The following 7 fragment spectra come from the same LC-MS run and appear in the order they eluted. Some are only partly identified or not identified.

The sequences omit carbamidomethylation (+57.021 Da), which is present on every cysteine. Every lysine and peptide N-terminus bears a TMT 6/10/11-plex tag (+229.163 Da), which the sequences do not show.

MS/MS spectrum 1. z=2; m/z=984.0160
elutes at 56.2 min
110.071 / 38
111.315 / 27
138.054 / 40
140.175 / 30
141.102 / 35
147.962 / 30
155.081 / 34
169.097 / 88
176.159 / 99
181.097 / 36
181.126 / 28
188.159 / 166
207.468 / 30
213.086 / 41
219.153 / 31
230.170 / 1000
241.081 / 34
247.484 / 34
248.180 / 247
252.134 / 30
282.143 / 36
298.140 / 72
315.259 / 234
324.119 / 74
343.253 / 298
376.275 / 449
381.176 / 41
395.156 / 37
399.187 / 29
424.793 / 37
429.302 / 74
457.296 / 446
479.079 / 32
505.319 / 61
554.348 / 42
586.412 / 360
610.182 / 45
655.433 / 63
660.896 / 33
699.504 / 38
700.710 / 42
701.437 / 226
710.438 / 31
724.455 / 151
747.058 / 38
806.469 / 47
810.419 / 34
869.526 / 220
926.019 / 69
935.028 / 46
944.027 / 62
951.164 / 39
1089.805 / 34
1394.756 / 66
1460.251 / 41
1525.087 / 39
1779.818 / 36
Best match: INPPSSGGTSSS[Phospho]PIK
Conf.: moderate
Other candidates: nothing close
Assignments: {"376.275": "y1", "586.412": "y3", "343.253": "b1", "457.296": "b2", "554.348": "b3", "655.433": "y4-H3PO4", "315.259": "a1", "429.302": "a2", "935.028": "prec-H3PO4²⁺", "282.143": "PPS internal", "230.170": "intact tag"}

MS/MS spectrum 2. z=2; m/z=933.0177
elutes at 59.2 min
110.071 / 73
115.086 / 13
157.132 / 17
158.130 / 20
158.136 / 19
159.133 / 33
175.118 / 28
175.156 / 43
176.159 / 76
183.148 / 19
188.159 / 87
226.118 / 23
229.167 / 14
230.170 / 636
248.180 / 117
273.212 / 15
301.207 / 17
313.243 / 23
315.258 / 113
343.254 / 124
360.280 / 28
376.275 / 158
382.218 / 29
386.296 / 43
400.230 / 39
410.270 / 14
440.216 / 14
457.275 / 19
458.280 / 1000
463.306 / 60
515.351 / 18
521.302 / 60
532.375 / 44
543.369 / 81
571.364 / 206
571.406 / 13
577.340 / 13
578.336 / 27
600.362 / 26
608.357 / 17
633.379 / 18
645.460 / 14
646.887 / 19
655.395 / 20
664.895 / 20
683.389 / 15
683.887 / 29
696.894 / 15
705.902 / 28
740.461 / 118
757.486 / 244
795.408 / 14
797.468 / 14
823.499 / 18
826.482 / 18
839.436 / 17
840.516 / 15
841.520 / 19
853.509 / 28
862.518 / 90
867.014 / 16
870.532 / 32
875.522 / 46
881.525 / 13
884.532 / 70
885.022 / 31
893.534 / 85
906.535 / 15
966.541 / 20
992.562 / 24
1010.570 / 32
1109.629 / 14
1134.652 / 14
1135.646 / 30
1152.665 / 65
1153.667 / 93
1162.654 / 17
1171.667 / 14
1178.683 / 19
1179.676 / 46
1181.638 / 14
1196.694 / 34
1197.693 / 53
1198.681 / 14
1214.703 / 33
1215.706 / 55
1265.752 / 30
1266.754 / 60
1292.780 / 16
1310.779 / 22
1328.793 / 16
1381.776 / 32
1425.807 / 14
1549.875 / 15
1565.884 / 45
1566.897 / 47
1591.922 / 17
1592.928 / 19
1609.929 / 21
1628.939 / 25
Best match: LDIPTGTT[Phospho]PQRK
Conf.: strong
Other candidates: LDIPTGT[Phospho]TPQRK - very weak
Assignments (first sequence): {"376.275": "y1", "532.375": "y2", "757.486": "y4", "343.254": "b1", "458.280": "b2", "571.364": "b3", "826.482": "b6", "515.351": "y2-NH3", "740.461": "y4-NH3", "840.516": "y5-H3PO4", "1196.694": "y9-H3PO4", "655.395": "y10-H3PO4²⁺", "1010.570": "b8-H3PO4", "315.258": "a1", "543.369": "a3", "226.118": "PQ internal", "382.218": "PQR internal", "230.170": "intact tag"}

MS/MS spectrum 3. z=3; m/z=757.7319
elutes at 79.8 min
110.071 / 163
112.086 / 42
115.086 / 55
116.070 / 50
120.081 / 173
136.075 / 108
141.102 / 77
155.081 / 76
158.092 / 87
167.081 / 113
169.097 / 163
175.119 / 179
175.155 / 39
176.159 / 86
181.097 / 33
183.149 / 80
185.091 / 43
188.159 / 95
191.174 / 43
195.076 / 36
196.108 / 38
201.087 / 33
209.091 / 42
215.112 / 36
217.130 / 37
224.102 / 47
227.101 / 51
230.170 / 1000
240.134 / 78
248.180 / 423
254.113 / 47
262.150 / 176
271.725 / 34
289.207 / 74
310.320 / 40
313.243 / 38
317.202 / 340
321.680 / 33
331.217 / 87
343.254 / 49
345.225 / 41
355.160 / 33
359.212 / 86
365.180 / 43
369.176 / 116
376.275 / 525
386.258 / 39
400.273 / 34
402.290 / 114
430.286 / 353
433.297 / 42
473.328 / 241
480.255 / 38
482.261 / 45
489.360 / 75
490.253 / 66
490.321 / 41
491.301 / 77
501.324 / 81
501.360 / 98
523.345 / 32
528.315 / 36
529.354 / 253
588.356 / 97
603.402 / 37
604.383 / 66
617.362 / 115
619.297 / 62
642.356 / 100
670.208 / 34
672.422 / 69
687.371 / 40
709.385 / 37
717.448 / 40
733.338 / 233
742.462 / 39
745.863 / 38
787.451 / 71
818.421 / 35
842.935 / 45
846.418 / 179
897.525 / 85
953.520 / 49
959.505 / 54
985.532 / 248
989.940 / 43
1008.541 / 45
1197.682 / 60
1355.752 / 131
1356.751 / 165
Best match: EMENIIATVRDS[Phospho]NLK
Conf.: strong
Other candidates: EMENIIAT[Phospho]VRDSNLK - very weak
Assignments (first sequence): {"376.275": "y1", "489.360": "y2", "603.402": "y3", "359.212": "b1", "490.253": "b2", "619.297": "b3", "733.338": "b4", "846.418": "b5", "959.505": "b6", "672.422": "y4-H3PO4", "787.451": "y5-H3PO4", "842.935": "b13-H3PO4²⁺", "331.217": "a1", "818.421": "a5", "112.086": "immonium R-NH3", "230.170": "intact tag"}

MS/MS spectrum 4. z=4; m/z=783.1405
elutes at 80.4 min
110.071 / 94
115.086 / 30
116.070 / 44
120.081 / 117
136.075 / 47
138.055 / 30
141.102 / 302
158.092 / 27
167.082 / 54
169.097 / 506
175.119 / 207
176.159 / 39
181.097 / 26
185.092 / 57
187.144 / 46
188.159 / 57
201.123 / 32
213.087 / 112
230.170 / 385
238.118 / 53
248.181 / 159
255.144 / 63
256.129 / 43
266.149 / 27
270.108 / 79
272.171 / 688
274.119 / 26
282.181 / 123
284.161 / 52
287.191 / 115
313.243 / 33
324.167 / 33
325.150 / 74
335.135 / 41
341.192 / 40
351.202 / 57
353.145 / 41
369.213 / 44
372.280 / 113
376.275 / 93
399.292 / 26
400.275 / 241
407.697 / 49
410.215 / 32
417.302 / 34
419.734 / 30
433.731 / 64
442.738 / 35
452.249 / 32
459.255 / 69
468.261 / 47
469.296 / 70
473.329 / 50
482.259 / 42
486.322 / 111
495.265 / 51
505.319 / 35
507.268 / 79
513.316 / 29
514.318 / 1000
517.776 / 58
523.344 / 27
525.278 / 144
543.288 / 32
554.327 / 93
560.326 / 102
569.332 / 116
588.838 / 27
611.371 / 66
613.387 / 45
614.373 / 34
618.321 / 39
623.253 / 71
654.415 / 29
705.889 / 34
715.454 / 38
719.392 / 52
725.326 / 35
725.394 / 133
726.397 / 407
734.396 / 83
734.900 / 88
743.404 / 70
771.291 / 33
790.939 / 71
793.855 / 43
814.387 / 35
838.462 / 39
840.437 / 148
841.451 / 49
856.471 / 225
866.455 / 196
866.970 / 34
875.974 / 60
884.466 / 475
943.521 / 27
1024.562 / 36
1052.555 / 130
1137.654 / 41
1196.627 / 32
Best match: GLNPDGTPALSTLGGFS[Phospho]PASKPSS[Phospho]PR
Conf.: very weak
Other candidates: GLNPDGTPALS[Phospho]TLGGFSPASKPSS[Phospho]PR - very weak; GLNPDGTPALST[Phospho]LGGFSPASKPSS[Phospho]PR - very weak
Assignments (first sequence): {"175.119": "y1", "272.171": "y2", "623.253": "y5", "618.321": "y9²⁺", "287.191": "b1", "400.275": "b2", "514.318": "b3", "611.371": "b4", "726.397": "b5", "884.466": "b7", "1052.555": "b9", "158.092": "y1-NH3", "255.144": "y2-NH3", "341.192": "y3-H3PO4", "525.278": "y5-H3PO4", "1137.654": "y9-H3PO4", "569.332": "y9-H3PO4²⁺", "866.455": "b7-H2O", "372.280": "a2", "486.322": "a3", "856.471": "a7", "1024.562": "a9", "141.102": "PA-CO internal", "167.082": "PS-H2O internal", "169.097": "PA internal", "185.092": "PS internal", "201.123": "LS internal", "213.087": "PD internal", "238.118": "GTP-H2O internal", "256.129": "GTP internal", "270.108": "PDG internal", "282.181": "PAL internal", "369.213": "PALS internal", "613.387": "PASK internal", "120.081": "immonium F", "230.170": "intact tag"}

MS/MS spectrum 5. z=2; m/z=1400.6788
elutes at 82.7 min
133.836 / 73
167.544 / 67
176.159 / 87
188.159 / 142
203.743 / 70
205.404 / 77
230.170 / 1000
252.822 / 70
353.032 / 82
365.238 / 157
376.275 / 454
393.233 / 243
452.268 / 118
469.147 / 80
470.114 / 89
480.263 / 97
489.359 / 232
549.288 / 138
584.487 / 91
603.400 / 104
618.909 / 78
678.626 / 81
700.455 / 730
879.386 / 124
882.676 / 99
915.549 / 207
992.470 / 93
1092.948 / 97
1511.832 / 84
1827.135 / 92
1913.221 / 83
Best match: YSS[Phospho]CSTIFLDDSTVSQPNLK
Conf.: weak
Other candidates: YSSCS[Phospho]TIFLDDSTVSQPNLK - very weak; YSSCST[Phospho]IFLDDSTVSQPNLK - very weak; YSSCSTIFLDDS[Phospho]TVSQPNLK - very weak
Assignments (first sequence): {"376.275": "y1", "489.359": "y2", "603.400": "y3", "700.455": "y4", "915.549": "y6", "393.233": "b1", "480.263": "b2", "549.288": "b3-H3PO4", "365.238": "a1", "452.268": "a2", "230.170": "intact tag"}

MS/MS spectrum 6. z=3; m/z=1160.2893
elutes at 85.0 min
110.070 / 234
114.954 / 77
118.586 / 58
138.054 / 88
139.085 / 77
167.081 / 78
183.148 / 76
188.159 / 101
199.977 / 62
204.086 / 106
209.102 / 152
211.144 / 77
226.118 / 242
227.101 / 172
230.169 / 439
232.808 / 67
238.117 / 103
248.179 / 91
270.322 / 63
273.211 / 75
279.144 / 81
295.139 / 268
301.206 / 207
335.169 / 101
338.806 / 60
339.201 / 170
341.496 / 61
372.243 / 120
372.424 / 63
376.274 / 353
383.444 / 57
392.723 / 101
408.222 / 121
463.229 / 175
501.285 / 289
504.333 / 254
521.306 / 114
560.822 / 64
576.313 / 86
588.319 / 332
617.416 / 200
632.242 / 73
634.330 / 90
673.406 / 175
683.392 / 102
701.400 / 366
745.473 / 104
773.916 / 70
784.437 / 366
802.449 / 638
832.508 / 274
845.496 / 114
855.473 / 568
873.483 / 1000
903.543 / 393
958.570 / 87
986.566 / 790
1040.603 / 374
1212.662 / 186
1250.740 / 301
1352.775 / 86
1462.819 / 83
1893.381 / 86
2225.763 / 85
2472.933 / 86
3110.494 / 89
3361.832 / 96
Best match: AAESLTAIPEPAS[Phospho]PQLLETPIHASQIQK
Conf.: weak
Other candidates: AAESLTAIPEPASPQLLET[Phospho]PIHASQIQK - very weak
Assignments (first sequence): {"376.274": "y1", "504.333": "y2", "617.416": "y3", "745.473": "y4", "832.508": "y5", "903.543": "y6", "1040.603": "y7", "1250.740": "y9", "301.206": "b1", "372.243": "b2", "501.285": "b3", "588.319": "b4", "701.400": "b5", "802.449": "b6", "873.483": "b7", "986.566": "b8", "1212.662": "b10", "1462.819": "y11-H2O", "845.496": "y13-NH3²⁺", "683.392": "b5-H2O", "784.437": "b6-H2O", "855.473": "b7-H2O", "273.211": "a1", "673.406": "a5", "958.570": "a8", "183.148": "IP-CO internal", "209.102": "HA internal", "211.144": "IP internal", "226.118": "PQ internal", "227.101": "PE internal", "339.201": "PQL internal", "634.330": "PIHASQ internal", "110.070": "immonium H", "230.169": "intact tag"}

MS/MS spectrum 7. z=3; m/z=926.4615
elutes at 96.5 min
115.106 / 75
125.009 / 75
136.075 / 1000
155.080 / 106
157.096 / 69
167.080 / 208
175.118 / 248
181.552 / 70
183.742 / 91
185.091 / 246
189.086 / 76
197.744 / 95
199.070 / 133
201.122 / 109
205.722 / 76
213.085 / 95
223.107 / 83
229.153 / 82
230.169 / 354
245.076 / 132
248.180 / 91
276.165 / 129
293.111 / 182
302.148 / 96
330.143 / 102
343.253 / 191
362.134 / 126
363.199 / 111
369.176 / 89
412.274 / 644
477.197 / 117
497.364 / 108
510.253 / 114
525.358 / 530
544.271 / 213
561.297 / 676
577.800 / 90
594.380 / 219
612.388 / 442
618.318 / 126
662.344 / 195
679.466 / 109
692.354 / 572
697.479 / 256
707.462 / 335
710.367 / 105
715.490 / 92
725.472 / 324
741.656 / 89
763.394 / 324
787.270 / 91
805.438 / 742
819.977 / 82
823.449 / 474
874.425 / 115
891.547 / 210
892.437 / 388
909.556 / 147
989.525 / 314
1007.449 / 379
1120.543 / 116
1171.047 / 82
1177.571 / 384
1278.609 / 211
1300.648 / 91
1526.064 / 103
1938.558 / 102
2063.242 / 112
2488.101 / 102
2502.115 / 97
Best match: LS[Phospho]ISLPSYESLTGLDETTPTSTR
Conf.: very strong
Other candidates: nothing close
Assignments: {"175.118": "y1", "276.165": "y2", "363.199": "y3", "561.297": "y5", "662.344": "y6", "763.394": "y7", "892.437": "y8", "1007.449": "y9", "1120.543": "y10", "1177.571": "y11", "1278.609": "y12", "343.253": "b1", "510.253": "b2", "710.367": "b4", "823.449": "b5", "544.271": "y5-NH3", "874.425": "y8-H2O", "412.274": "b2-H3PO4", "525.358": "b3-H3PO4", "612.388": "b4-H3PO4", "692.354": "b4-H2O", "725.472": "b5-H3PO4", "805.438": "b5-H2O", "909.556": "b7-H3PO4", "989.525": "b7-H2O", "157.096": "PS-CO internal", "167.080": "PS-H2O internal", "185.091": "PS internal", "189.086": "TS internal", "201.122": "IS internal", "245.076": "DE internal", "293.111": "YE internal", "477.197": "PSYE internal", "136.075": "immonium Y", "230.169": "intact tag"}

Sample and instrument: The sample under study is from Homo sapiens. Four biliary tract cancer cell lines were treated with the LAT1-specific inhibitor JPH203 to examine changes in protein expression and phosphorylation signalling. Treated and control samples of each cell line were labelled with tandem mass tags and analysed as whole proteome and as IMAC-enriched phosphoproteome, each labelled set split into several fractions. Sample conditions: strain: KKU-213; material: biliary tract cancer cells; extract: IMAC phosphopeptide enrichment. Proteolysis was carried out with trypsin. The instrument used was Q Exactive.